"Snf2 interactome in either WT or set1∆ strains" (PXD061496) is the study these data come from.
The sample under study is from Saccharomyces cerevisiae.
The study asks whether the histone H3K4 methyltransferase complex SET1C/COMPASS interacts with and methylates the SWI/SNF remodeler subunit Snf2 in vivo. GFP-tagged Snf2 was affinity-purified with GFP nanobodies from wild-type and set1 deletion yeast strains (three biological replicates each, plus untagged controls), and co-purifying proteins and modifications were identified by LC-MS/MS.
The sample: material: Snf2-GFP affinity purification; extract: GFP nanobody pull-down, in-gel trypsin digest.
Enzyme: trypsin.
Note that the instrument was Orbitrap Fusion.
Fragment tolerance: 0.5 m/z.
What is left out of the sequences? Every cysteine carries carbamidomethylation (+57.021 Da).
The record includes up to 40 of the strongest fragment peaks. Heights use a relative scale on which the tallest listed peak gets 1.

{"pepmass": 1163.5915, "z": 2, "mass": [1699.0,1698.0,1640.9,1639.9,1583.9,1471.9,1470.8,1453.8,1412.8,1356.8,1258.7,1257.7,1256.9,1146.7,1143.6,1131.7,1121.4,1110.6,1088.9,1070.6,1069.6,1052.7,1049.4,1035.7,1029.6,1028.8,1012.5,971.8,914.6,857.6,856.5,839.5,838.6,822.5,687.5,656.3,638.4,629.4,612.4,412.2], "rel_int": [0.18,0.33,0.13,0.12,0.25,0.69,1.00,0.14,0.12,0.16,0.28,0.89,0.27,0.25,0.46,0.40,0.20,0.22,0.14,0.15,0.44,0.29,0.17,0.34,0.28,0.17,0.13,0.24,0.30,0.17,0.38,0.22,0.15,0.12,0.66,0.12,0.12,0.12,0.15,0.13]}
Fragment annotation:
- 687.5: y6
- 914.6: y8 +NI
- 1029.6: y9 +N(+0.98)
- 1143.6: y10 +N
- 1257.7: y11 +N
- 1356.8: y12 +V
- 1470.8: y13 +N
- 1583.9: y14 +I
- 1698.0: y15 +N
- 629.4: b6
- 856.5: b8 +NI
- 1069.6: b10 +NV
- 1412.8: b13 +NNN(+0.98)
- 1639.9: b15 +NI
- 1453.8: y13-NH3
- 838.6: b8-H2O
- 839.5: b8-NH3
- 612.4: b6-NH3 or y5-H2O
- 857.6: b8+i
- 1070.6: b10+i
- 1258.7: y11+i
- 1471.9: y13+i
- 1640.9: b15+i
- 1699.0: y15+i
Top candidate: SLNSNININVNNN(+0.98)NIGQQQVK
Probability: 75%
Not ruled out: SLNSNININVNN(+0.98)NNIGQQQVK, 10%
The peaks do not settle the modification site.
Protein's organism: Saccharomyces cerevisiae | Neutral mass: 2325.168 Da